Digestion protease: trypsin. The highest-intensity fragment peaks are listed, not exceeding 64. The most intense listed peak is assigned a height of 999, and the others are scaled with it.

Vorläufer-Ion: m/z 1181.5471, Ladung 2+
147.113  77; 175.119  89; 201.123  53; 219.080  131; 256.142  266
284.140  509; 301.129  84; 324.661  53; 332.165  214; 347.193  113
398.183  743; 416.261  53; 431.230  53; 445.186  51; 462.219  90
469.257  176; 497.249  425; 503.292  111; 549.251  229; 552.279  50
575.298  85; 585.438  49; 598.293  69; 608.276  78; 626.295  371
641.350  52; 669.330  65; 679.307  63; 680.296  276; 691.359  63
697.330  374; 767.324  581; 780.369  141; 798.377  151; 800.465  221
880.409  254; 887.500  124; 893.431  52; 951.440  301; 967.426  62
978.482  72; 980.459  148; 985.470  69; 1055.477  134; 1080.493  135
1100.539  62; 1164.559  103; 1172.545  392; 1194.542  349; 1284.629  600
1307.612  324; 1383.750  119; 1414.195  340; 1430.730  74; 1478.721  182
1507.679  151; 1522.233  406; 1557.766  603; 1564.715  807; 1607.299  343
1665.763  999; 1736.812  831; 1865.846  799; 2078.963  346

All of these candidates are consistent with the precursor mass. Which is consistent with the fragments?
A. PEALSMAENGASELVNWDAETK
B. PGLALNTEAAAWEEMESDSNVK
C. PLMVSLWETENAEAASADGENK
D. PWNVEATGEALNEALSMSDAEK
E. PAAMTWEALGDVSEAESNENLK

D fits best. Match counts for b and y ions: 1 for A, 1 for B, 1 for C, 22 for D and 2 for E.

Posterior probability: 99%
Fragment annotation: 147.113 -> y1; 201.123 -> LS internal; 219.080 -> SM internal; 256.142 -> a2; 284.140 -> b2; 301.129 -> WN internal; 332.165 -> LSM internal; 347.193 -> y3; 398.183 -> b3; 462.219 -> y4; 469.257 -> a4; 497.249 -> b4; 549.251 -> y5; 626.295 -> b5; 680.296 -> y6; 697.330 -> b6; 767.324 -> y7; 780.369 -> b7-H2O; 798.377 -> b7; 880.409 -> y8; 951.440 -> y9; 1055.477 -> b10; 1080.493 -> y10; 1172.545 -> precursor-H2O(2+); 1307.612 -> y12; 1564.715 -> y15; 1665.763 -> y16; 1736.812 -> y17; 1865.846 -> y18; 2078.963 -> y20